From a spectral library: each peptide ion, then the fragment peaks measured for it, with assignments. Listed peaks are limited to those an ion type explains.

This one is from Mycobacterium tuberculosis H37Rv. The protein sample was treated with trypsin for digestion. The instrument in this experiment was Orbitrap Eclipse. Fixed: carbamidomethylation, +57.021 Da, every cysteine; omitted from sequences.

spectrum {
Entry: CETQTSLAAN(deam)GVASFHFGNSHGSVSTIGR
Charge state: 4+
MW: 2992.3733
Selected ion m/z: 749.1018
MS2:
110.071; 16 immonium H / 173.129; 20 SL-CO internal / 175.119; 24 y1 / 201.123; 13 SL internal / 230.114; 26 TQ internal / 262.086; 40 a2 /
290.081; 44 b2 / 373.119; 14 b3-H2O / 391.128; 26 b3 / 677.997; 30 y20^3 / 728.359; 38 y14^2 / 776.428; 33 y8 /
801.892; 25 y15^2 / 845.415; 44 y16^2 / 845.910; 52 y16^2 13C / 880.924; 52 y17^2 / 930.461; 17 y18^2 / 958.976; 43 y19^2 /
1007.971; 21 y20-NH3^2 / 1016.489; 45 y20^2 / 1016.990; 100 y20^2 13C / 1052.000; 43 y21^2 / 1087.516; 23 y22^2 / 1171.589; 29 y12 /
1318.661; 29 y13
}
Confidence: secure

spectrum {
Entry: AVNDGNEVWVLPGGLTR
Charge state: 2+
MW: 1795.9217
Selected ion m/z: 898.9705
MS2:
143.118; 10 a2 / 159.091; 6 immonium W / 171.114; 5 b2 / 175.119; 10 y1 / 503.294; 7 y5 / 583.323; 8 y6-NH3 /
600.349; 100 y6 / 683.271; 12 b7-NH3 / 700.292; 10 b7 / 713.433; 53 y7 / 799.370; 6 b8 / 812.501; 38 y8 /
890.457; 6 parent-NH3^2 / 985.440; 6 b9 / 998.578; 93 y9 / 1084.494; 27 b10 / 1097.646; 32 y10 / 1226.687; 15 y11 /
1340.729; 13 y12 / 1397.744; 6 y13
}
Confidence: secure

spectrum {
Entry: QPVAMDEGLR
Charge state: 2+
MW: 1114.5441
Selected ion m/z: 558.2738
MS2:
143.118; 3 VA-CO internal / 158.092; 2 y1-NH3 / 171.113; 2 VA internal / 175.119; 9 y1 / 208.108; 22 b2-H2O / 209.092; 9 b2-NH3 /
307.177; 2 b3-H2O / 308.161; 5 b3-NH3 / 345.225; 12 y3 / 378.214; 2 b4-H2O / 379.198; 16 b4-NH3 / 456.258; 3 y4-H2O /
474.268; 28 y4 / 494.250; 2 y9^2 / 549.275; 100 parent-H2O^2 / 572.269; 1 y5-NH3 / 589.295; 36 y5 / 624.282; 8 b6-H2O /
720.335; 38 y6 / 753.325; 3 b7-H2O / 791.372; 48 y7 / 810.346; 4 b8-H2O / 890.439; 41 y8 / 923.430; 3 b9-H2O /
987.491; 2 y9
}
Confidence: probable